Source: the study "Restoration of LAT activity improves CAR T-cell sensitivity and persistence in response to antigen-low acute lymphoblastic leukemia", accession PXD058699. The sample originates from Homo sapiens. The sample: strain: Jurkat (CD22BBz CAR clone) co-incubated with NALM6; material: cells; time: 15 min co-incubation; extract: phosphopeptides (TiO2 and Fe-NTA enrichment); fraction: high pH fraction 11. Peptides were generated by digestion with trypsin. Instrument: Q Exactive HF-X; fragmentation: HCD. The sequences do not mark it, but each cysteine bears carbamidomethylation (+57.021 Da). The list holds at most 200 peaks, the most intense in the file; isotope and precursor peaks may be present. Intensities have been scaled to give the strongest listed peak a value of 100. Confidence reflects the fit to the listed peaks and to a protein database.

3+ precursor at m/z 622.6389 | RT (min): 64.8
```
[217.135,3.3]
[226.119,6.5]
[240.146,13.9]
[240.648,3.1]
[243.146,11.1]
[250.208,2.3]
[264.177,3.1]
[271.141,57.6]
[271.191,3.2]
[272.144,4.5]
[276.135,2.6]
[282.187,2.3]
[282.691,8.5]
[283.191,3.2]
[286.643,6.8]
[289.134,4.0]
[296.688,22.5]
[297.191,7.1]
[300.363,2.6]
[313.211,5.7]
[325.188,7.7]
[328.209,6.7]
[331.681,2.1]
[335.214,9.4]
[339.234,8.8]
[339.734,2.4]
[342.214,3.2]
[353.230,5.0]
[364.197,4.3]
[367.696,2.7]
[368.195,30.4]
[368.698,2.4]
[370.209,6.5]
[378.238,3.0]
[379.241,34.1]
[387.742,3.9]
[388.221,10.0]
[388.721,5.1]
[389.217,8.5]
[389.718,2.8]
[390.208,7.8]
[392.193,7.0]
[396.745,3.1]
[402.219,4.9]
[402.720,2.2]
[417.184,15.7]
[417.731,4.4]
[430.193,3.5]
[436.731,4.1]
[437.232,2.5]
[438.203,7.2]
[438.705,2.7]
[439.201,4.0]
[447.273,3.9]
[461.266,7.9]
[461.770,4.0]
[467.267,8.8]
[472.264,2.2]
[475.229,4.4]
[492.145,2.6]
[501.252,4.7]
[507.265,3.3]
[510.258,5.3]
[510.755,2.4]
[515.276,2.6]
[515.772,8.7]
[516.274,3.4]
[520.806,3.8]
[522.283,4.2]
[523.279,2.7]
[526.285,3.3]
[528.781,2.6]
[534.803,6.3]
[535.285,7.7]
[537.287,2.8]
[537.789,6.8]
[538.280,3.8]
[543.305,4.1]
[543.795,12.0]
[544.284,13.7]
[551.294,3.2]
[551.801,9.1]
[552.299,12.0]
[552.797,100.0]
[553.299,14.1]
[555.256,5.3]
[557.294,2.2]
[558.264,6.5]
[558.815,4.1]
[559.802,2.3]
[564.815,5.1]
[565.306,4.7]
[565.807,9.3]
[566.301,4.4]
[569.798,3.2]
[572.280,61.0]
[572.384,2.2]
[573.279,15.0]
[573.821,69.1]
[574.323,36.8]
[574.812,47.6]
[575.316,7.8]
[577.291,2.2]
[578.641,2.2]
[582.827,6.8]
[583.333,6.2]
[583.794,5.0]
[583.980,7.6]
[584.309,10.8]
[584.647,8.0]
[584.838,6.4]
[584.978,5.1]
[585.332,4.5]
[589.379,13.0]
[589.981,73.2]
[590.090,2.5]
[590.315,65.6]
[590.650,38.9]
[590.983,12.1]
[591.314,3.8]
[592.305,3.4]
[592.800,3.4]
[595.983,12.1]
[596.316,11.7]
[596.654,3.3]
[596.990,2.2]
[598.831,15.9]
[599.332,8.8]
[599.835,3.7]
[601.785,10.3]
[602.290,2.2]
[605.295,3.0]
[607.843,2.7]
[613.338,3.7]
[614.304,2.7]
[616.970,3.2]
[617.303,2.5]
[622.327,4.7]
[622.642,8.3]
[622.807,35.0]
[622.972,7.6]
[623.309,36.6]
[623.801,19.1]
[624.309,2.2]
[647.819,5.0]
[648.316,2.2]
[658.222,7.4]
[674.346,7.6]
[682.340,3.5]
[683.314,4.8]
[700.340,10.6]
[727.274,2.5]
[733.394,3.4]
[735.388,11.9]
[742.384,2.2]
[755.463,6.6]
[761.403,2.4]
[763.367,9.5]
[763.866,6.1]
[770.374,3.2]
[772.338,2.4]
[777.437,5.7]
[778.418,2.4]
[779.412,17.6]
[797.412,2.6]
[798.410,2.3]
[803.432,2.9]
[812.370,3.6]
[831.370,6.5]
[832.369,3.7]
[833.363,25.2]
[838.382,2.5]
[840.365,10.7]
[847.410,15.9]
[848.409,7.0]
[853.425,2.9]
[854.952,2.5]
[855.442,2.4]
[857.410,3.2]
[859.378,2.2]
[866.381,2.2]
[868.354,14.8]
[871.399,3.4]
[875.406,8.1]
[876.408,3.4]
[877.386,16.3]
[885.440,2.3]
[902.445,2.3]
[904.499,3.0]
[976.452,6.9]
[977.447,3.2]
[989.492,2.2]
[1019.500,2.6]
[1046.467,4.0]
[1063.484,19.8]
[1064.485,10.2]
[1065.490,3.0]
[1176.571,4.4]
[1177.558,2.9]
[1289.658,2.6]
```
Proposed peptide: RRPS[Phospho]LLSEFQPGNER
Confidence in the match: 99%
Elemental formula: C76H125N26O27P | Calculated mass: 1864.8945 Da | Mass error: +0.2 ppm | Explained intensity: 31% | Backbone bonds with an ion: 9 of 14 | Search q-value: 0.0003 | Source protein: Nuclear receptor corepressor 2 (NCOR2, Q9Y618) | Position in protein: 64-78 | Residues the ladder does not order: P3-S4, G12-R15
Labelled peaks:
  240.146 b4-H3PO4 2+
  240.648 b4-H3PO4 2+ M+1
  286.643 y5 2+
  289.134 b4 2+
  296.688 b5-H3PO4 2+
  297.191 b5-H3PO4 2+ M+1
  313.211 b2
  353.230 b6-H3PO4 2+
  396.745 b7-H3PO4 2+
  402.219 b6 2+
  402.720 b6 2+ M+1
  436.731 b7-H2O 2+
  437.232 b7-H2O 2+ M+1
  461.266 b8-H3PO4 2+
  461.770 b8-H3PO4 2+ M+1
  475.229 y4
  501.252 b8-H2O 2+
  510.258 b8 2+
  510.755 b8 2+ M+1
  534.803 b9-H3PO4 2+
  555.256 y5-NH3
  572.280 y5
  573.279 y5 M+1
  583.794 b9 2+
  589.981 prec-H3PO4 3+
  590.315 prec-H3PO4 3+ M+1
  590.650 prec-H3PO4 3+ M+2
  590.983 prec-H3PO4 3+ M+3
  598.831 b10-H3PO4 2+
  599.332 b10-H3PO4 2+ M+1
  599.835 b10-H3PO4 2+ M+2
  616.970 prec-NH3 3+
  617.303 prec-NH3 3+ M+1
  622.642 prec 3+
  622.972 prec 3+ M+1
  647.819 b10 2+
  648.316 b10 2+ M+1
  683.314 y6-NH3
  700.340 y6
  797.412 b14-H3PO4 2+
  803.432 b6
  847.410 y7
  848.409 y7 M+1
  976.452 y8
  977.447 y8 M+1
  1019.500 b8
  1046.467 y9-NH3
  1063.484 y9
  1064.485 y9 M+1
  1065.490 y9 M+2
  1176.571 y10
  1289.658 y11